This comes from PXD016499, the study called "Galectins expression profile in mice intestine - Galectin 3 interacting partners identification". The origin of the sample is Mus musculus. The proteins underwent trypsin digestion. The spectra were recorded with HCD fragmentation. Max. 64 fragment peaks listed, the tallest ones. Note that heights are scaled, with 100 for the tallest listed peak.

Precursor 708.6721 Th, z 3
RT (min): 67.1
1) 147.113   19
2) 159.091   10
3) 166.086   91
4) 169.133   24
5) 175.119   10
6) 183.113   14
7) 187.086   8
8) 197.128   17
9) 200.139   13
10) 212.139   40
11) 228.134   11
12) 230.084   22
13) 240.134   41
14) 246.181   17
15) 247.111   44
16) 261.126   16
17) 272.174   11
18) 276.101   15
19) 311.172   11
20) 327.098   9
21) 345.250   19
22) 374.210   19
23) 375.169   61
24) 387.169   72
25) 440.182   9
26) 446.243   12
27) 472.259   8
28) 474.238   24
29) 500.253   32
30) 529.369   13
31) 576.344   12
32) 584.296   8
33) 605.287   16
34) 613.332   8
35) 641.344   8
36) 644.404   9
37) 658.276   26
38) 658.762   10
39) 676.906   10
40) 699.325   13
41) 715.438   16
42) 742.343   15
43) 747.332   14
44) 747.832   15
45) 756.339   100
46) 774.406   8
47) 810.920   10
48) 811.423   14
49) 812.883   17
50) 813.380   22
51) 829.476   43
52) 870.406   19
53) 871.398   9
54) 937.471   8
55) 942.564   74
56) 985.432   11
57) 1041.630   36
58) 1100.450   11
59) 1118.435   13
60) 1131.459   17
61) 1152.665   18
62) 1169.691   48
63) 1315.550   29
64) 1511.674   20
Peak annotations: y(1) +K = 147.113, y(5) = 605.287, y(6) +H = 742.343, y(7) +A = 813.380, y(8) +G = 870.406, y(9) +D = 985.432, y(10) +D = 1100.450, y(13) +GSA = 1315.550, y(13)^2 = 658.276, y(15) +PV = 1511.674, y(15)^2 = 756.339, y(16)^2 +L = 812.883, b(2) +[+26.0157]-NV = 240.134, b(3) +M[+15.9949] = 387.169, b(4) +L = 500.253, b(5) +L = 613.332, y(3)-NH3^2 = 187.086, y(15)-H2O^2 = 747.332, y(15)-NH3^2 = 747.832, a(2) = 212.139, a(4) = 472.259, internal M[+15.9949]LL = 374.210
Assignment: [+26.0157]-NVM[+15.9949]LLPVGSADDGAHSQNEK
Reliability: 85%
Other contenders: n/a
PTMs: an acetaldehyde adduct on the N-terminus and oxidation on M3
Calculated mass: 2122.9953 Da
Share of listed intensity explained: 40%
Precursor neutral mass: 2122.994 Da
Stretches of unproven order: N1-V2, P6-V7, G8-A10, S16-E19